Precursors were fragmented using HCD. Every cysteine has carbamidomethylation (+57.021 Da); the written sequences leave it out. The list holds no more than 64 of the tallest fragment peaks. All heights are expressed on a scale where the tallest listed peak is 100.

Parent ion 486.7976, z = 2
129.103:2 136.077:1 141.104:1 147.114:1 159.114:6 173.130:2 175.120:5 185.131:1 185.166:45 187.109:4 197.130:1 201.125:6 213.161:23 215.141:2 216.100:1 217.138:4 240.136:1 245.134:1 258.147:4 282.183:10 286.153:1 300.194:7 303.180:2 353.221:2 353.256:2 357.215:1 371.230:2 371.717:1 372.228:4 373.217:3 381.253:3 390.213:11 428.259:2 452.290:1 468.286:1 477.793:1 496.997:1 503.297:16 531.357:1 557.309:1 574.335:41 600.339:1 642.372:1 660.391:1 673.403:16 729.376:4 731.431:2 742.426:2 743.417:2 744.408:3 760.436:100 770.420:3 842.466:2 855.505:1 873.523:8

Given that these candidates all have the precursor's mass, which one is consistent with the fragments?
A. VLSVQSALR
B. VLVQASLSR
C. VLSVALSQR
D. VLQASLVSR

C.

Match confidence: 99%
Identified fragments:
y7	760.44
a2	185.17
y5	574.34
b2	213.16
y6	673.40
y4	503.30
y3	390.21
b3-H2O	282.18
y8	873.52
b3	300.19
internal SV-CO	159.11
internal LS	201.13
y1	175.12
internal SVA	258.15
internal SV	187.11
b4-H2O	381.25
y7-H2O	742.43
internal LSVA	371.23
y7-NH3	743.42
y2	303.18
y8-H2O^2	428.26
internal LS-CO	173.13
internal SVA-H2O	240.14
y2-NH3	286.15
y8-H2O	855.51
internal SQ	216.10
precursor-H2O^2	477.79
y7-H2O^2	371.72
y5-NH3	557.31
b5-H2O	452.29
internal AL	185.13